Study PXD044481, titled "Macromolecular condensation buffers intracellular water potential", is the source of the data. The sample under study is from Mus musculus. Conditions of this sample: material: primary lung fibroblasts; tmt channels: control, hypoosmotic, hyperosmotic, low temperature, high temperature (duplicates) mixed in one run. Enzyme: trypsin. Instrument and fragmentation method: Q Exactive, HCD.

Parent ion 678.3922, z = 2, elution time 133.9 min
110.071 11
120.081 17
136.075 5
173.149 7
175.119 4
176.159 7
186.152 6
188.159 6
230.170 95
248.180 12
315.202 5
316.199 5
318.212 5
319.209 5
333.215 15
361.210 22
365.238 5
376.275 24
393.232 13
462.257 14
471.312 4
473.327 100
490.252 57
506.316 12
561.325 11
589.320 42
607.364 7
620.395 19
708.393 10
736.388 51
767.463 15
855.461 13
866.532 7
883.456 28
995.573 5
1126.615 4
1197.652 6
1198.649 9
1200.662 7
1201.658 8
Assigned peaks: 376.275 (y1) | 473.327 (y2) | 620.395 (y3) | 767.463 (y4) | 866.532 (y5) | 995.573 (y6) | 361.210 (b1) | 490.252 (b2) | 589.320 (b3) | 736.388 (b4) | 883.456 (b5) | 333.215 (a1) | 462.257 (a2) | 561.325 (a3) | 708.393 (a4) | 855.461 (a5) | 120.081 (imm. F) | 230.170 (tag ion)
Rank 1: (+229.16)-MEVFFPK(+229.16)
Match confidence: very strong
Modifications: a TMT 6/10/11-plex tag on the N-terminus and a TMT 6/10/11-plex tag on K7
Explained intensity: 78%